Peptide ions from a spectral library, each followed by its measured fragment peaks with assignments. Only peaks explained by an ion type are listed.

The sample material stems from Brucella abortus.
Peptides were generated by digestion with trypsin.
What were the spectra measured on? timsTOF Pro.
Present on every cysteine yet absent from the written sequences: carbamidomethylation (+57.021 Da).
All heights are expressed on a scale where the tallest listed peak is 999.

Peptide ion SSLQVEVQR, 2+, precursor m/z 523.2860
pic 630.357 / 999 y5
pic 758.417 / 696 y6
pic 531.290 / 541 y4
pic 741.391 / 216 y6-NH3
pic 871.507 / 189 y7
pic 402.245 / 178 y3
pic 379.712 / 150 y6^2+
pic 740.405 / 138 y6-H2O
pic 303.177 / 113 y2
pic 514.269 / 83 y4-NH3
pic 270.146 / 79 b3-H2O
pic 613.325 / 57 y5-NH3
pic 286.150 / 44 y2-NH3
pic 242.150 / 43 internal LQ
pic 370.711 / 41 y6-H2O^2+
ID confidence: near certain